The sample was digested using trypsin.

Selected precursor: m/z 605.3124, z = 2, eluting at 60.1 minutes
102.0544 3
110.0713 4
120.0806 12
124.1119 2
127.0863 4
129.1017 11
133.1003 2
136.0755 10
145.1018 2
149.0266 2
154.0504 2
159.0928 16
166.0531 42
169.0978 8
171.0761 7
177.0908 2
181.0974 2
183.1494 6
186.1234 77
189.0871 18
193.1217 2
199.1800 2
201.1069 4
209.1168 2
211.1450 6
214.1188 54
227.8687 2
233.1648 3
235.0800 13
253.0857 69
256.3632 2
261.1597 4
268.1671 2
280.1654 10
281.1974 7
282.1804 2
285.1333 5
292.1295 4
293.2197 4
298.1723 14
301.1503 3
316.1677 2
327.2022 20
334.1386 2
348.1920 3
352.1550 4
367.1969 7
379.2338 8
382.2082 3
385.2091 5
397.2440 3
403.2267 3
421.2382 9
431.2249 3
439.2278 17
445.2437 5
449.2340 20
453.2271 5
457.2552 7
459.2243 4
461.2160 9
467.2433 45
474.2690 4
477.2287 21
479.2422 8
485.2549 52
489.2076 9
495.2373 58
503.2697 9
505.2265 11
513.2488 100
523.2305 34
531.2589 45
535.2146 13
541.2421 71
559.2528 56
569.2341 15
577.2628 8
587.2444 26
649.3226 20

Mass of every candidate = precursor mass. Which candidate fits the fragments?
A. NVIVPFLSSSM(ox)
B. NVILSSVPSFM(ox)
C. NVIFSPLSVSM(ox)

Candidate C. b and y ion matches: 4 for A, 3 for B and 7 for C.

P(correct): 99%
What each peak is: y1-CH4SO (102.0544), immonium F (120.0806), y1 (166.0531), a2 (186.1234), y2-CH4SO (189.0871), b2 (214.1188), y2 (253.0857), b3 (327.2022), int. IFS (348.1920), y3 (352.1550), int. SPLS (385.2091), int. PLSV (397.2440), int. IFSP (445.2437), b4 (474.2690), y6 (649.3226)